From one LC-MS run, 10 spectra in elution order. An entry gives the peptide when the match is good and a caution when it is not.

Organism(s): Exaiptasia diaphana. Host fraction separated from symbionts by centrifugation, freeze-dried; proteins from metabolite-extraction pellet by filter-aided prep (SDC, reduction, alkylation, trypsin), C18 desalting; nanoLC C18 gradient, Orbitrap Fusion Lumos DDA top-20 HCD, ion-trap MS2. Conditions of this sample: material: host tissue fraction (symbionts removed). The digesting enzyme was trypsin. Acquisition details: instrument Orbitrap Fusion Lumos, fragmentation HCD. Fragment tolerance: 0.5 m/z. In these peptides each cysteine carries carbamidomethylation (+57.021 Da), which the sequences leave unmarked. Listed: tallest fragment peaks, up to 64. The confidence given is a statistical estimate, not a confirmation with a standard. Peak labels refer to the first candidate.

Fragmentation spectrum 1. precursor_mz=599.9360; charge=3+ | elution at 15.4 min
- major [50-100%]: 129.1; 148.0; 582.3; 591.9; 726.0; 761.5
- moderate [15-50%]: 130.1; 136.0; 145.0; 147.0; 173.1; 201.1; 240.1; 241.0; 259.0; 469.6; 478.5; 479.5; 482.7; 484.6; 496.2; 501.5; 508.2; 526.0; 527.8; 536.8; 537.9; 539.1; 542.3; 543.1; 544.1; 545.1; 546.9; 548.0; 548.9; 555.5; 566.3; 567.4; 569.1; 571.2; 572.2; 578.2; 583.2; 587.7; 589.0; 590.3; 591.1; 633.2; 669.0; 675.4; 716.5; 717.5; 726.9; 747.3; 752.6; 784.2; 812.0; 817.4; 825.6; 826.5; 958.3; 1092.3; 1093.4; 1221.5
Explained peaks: 148.0 -> y1 | 173.1 -> b2 | 633.2 -> b11(2+) | 669.0 -> b12(2+) | 726.0 -> b13(2+) | 761.5 -> b14(2+) | 259.0 -> y2-H2O | 752.6 -> b14-H2O(2+) | 145.0 -> a2 | 784.2 -> y7 or b7
Match: ATEKPQEETNHANAEE
Chance of being right: 99%
Precursor mass error: +2.7 ppm; Residues whose order the peaks leave open: A1-T2, E3-H11

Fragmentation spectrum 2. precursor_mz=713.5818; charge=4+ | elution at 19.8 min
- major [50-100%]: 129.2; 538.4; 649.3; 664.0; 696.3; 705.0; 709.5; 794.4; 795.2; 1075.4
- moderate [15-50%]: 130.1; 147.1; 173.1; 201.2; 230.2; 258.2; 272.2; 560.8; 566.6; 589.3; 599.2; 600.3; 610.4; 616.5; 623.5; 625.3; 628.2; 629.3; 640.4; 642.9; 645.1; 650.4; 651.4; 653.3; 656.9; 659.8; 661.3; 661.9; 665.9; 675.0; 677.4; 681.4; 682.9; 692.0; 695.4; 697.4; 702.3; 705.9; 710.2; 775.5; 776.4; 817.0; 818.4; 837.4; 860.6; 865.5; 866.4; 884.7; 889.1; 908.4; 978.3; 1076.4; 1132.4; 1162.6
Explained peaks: -
Match: no reliable match

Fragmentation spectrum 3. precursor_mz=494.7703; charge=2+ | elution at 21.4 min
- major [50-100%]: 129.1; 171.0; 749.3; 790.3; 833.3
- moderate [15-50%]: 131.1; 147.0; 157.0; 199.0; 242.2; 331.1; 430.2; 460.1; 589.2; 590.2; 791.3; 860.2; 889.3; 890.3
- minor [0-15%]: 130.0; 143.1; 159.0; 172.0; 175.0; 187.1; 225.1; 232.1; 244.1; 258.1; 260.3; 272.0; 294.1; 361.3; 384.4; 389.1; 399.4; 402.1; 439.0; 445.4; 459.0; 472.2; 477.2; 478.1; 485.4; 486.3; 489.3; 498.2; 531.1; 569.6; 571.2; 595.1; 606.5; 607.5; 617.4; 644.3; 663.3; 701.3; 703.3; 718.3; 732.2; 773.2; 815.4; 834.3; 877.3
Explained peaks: 147.0 -> y1 | 389.1 -> y3 | 460.1 -> y4 | 589.2 -> y5 | 703.3 -> y6 | 790.3 -> y7 | 889.3 -> y8 | 445.4 -> y8(2+) | 199.0 -> b2 | 129.1 -> y1-H2O | 571.2 -> y5-H2O | 773.2 -> y7-NH3 | 171.0 -> a2 | 258.1 -> a3 or y2-H2O | 791.3 -> y7 isotope
Match: VVSNEALEK
Chance of being right: 98%
Precursor mass error: +2.4 ppm; Residues whose order the peaks leave open: L7-E8

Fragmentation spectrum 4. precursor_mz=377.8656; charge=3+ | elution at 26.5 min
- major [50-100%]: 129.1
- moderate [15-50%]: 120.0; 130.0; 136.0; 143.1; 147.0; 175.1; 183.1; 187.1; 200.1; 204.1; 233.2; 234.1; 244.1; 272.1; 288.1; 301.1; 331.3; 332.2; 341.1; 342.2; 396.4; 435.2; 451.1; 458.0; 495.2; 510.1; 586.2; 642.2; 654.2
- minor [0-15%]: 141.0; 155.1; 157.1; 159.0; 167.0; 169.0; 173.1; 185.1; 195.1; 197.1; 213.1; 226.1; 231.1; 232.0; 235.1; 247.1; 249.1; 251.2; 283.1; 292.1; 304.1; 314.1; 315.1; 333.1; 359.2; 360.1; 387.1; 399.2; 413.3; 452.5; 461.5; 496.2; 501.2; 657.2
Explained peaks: -
Match: none found

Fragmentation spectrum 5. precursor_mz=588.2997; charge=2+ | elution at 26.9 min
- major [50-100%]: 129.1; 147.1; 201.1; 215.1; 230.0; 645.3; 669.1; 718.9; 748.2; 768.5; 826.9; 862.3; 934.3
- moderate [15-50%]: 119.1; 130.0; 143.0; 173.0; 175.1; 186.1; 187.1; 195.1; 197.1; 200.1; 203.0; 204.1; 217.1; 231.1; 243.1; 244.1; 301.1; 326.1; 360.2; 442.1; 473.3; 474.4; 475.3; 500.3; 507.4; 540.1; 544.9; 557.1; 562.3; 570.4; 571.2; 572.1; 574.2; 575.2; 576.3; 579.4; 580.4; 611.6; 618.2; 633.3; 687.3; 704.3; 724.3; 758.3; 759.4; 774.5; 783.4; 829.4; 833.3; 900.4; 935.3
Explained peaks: -
Match: unassigned

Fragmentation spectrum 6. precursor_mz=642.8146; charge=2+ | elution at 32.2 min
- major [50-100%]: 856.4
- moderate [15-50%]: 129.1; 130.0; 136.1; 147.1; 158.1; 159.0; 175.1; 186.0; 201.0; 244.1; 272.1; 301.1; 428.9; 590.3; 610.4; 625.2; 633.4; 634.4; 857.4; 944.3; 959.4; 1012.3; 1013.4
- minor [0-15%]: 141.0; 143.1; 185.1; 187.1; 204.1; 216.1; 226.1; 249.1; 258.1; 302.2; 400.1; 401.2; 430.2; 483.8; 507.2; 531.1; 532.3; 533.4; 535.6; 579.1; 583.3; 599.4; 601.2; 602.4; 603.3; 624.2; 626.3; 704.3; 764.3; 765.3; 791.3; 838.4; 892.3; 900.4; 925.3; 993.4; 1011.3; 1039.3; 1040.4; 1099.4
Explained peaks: 175.1 -> y1 | 272.1 -> y2 | 531.1 -> y5 | 856.4 -> y8 | 1099.4 -> y10 | 186.0 -> b2 | 301.1 -> b3 | 624.2 -> b6-NH3 | 158.1 -> a2 or y1-NH3 | 428.9 -> b4 or y8(2+) | 838.4 -> b8-NH3 or y8-H2O | 857.4 -> y8 isotope
Match: NADQPDLTGTPR
Chance of being right: 85%
Precursor mass error: +3.2 ppm; Residues whose order the peaks leave open: N1-A2, P5-L7, T8-T10

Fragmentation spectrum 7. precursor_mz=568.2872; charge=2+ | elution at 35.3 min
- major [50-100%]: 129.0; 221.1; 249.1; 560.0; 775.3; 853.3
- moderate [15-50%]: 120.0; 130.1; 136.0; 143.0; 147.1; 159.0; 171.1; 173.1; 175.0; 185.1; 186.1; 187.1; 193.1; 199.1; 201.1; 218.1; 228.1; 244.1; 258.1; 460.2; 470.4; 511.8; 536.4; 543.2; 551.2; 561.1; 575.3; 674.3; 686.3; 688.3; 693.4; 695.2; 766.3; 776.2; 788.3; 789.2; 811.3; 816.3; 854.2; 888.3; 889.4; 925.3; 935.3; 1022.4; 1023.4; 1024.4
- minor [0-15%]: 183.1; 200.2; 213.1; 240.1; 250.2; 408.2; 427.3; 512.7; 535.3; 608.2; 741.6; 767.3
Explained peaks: 147.1 -> y1 | 218.1 -> y2 | 460.2 -> y4 | 575.3 -> y5 | 674.3 -> y6 | 788.3 -> y7 | 935.3 -> y8 | 1022.4 -> y9 | 511.8 -> y9(2+) | 201.1 -> b2 | 129.0 -> y1-H2O | 183.1 -> b2-H2O | 543.2 -> b5-H2O | 173.1 -> a2 | 789.2 -> y7 isotope
Match: LSM[+15.9949]NVDLEAK
Chance of being right: 99%
Precursor mass error: +0.7 ppm; Residues whose order the peaks leave open: L7-E8

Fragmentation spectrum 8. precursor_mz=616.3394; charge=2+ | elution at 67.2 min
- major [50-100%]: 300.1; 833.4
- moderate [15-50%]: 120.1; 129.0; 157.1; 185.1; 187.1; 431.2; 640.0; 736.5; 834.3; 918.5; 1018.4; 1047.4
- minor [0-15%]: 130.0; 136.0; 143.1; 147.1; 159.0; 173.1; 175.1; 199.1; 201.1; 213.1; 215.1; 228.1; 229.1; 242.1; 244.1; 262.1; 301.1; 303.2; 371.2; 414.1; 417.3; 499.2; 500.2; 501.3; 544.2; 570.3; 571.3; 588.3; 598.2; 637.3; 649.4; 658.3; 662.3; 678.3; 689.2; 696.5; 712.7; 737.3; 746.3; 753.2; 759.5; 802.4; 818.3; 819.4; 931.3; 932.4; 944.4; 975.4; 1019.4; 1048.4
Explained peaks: 175.1 -> y1 | 262.1 -> y2 | 637.3 -> y5 | 736.5 -> y6 | 833.4 -> y7 | 417.3 -> y7(2+) | 932.4 -> y8 | 185.1 -> b2 | 300.1 -> b3 | 244.1 -> y2-H2O | 371.2 -> a4 | 157.1 -> a2 or y1-H2O | 120.1 -> imm F | 737.3 -> y6 isotope | 834.3 -> y7 isotope
Match: AIDVPVVFESR
Chance of being right: 98%
Precursor mass error: +2.8 ppm; Residues whose order the peaks leave open: A1-I2, V7-E9

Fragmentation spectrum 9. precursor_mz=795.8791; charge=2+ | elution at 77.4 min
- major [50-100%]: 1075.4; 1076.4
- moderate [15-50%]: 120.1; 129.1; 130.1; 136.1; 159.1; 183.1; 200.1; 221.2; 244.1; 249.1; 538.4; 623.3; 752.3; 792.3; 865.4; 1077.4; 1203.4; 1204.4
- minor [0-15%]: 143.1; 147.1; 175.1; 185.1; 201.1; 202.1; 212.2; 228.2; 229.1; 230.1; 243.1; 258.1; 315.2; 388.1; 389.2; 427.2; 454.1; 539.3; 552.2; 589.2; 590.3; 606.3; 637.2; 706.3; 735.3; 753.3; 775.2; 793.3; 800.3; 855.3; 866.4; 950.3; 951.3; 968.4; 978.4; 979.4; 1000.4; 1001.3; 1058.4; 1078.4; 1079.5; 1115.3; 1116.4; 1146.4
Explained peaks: 175.1 -> y1 | 606.3 -> y5 | 735.3 -> y6 | 792.3 -> y7 | 978.4 -> y8 | 1075.4 -> y9 | 538.4 -> y9(2+) | 1146.4 -> y10 | 1203.4 -> y11 | 388.1 -> b3 | 589.2 -> y5-NH3 | 1058.4 -> y9-NH3 | 427.2 -> b4-H2O | 968.4 -> b9-NH3 | 120.1 -> imm F | 159.1 -> imm W | 1076.4 -> y9 isotope | 1204.4 -> y11 isotope
Match: NSWGAPWGENGFLR
Chance of being right: 99%
Precursor mass error: +3.8 ppm; Residues whose order the peaks leave open: N1-W3, N10-L13

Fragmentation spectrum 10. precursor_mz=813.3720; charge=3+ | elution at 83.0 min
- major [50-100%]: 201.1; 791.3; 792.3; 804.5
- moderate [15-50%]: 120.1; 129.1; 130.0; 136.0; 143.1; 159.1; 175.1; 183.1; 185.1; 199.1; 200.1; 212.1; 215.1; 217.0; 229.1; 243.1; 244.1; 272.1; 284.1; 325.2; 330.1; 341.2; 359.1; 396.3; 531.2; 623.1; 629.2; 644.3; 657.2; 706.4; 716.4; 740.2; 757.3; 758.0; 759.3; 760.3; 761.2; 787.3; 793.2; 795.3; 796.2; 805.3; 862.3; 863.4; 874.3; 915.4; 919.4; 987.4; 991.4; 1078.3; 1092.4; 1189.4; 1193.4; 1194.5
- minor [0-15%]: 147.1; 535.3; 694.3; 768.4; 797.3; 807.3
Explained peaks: 175.1 -> y1 | 272.1 -> y2 | 531.2 -> y4 | 694.3 -> y5 | 791.3 -> y6 | 396.3 -> y6(2+) | 862.3 -> y7 | 991.4 -> y8 | 1078.3 -> y9 | 229.1 -> b2 | 706.4 -> b7 | 201.1 -> a2 | 330.1 -> a3 | 807.3 -> parent-H2O(3+) | 120.1 -> imm F | 136.0 -> imm Y | 792.3 -> y6 isotope | 863.4 -> y7 isotope
Match: DLEGGSFYLYTNSEAPYCVPR
Chance of being right: 99%
Precursor mass error: +1.9 ppm; Residues whose order the peaks leave open: D1-L2, E3-F7, Y8-N12, C18-V19